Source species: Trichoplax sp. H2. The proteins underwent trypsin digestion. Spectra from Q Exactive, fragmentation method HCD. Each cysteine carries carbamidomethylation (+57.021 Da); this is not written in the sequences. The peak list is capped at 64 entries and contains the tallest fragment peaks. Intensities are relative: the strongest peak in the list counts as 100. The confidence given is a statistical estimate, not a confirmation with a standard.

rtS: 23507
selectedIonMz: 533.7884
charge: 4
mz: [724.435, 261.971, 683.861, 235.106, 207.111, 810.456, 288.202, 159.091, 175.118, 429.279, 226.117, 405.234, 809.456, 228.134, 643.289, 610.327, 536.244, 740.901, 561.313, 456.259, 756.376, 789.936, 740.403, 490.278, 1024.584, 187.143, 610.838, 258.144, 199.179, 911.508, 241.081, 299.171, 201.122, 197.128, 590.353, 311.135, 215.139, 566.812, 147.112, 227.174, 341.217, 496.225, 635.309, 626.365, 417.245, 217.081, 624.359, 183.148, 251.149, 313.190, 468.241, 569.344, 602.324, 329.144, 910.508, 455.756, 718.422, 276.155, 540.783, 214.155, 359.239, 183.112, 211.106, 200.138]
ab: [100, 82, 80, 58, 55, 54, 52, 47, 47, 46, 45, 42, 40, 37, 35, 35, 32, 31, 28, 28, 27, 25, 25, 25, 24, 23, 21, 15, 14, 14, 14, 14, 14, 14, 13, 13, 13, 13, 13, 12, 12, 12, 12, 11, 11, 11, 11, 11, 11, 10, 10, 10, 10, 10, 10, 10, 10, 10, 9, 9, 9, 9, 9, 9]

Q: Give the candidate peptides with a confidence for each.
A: QEAPQVLFSHRDPPLELR
Confidence in the match: firm, 99%

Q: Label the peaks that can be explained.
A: 175.118 [y1+]; 241.081 [b2-NH3+]; 288.202 [y2+]; 311.135 [b3-H2O+]; 329.144 [b3+]; 341.217 [internal-QVL]; 417.245 [y3+]; 496.225 [internal-SHRD]; 536.244 [b5-H2O+]; 566.812 [y9++]; 610.327 [y10++]; 635.309 [b6-H2O+]; 683.861 [y11++]; 724.435 [y6+]; 740.403 [y12++]; 740.901 [y12++ isotope]; 789.936 [y13++]

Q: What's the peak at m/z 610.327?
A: m/z 610.327 is due to y10++, that is, the last 10 residues (SHRDPPLELR), charge 2+.

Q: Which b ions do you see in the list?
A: b3.

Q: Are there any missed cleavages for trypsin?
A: 1 missed: after R11.